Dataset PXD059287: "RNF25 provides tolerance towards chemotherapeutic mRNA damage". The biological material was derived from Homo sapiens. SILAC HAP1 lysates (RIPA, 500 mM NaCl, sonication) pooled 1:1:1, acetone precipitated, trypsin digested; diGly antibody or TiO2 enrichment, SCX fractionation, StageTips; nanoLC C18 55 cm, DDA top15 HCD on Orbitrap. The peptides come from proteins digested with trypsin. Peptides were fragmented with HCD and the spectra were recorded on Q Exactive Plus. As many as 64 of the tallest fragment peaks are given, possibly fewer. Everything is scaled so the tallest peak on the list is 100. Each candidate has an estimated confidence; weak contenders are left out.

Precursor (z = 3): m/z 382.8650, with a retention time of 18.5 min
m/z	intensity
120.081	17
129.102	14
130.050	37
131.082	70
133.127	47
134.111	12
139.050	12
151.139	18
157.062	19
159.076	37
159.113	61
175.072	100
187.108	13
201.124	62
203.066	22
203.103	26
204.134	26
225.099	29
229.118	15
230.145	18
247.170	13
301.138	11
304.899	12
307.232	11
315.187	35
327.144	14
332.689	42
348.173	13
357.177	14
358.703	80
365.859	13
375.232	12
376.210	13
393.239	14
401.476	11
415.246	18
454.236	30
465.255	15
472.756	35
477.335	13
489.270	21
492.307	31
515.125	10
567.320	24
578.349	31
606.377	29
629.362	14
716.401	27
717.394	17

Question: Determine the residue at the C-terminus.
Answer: K = lysine.

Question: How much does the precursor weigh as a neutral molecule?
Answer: First m/z − 1.00728, then × 3: 1145.573 Da.

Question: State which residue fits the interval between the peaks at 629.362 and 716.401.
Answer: A gap of 87.039 fits serine (S), residue mass 87.032.

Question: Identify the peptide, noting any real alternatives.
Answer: DSDLSHVQNK(+4) - 0.90

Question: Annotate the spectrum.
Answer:
133.127 y1-H2O
134.111 y1-NH3
151.139 y1
175.072 a2
203.066 b2
247.170 y2-H2O
315.187 y5++
358.703 y6++
376.210 y3-NH3
393.239 y3
415.246 y7++
472.756 y8++
492.307 y4
629.362 y5
716.401 y6

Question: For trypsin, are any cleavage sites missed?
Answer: No missed sites.

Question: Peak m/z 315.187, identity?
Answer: The ion y5++ accounts for m/z 315.187: the last 5 residues (HVQNK), charge 2+.

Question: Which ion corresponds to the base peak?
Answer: m/z 175.072 is a2: the first 2 residues (DS), charge 1+, minus CO.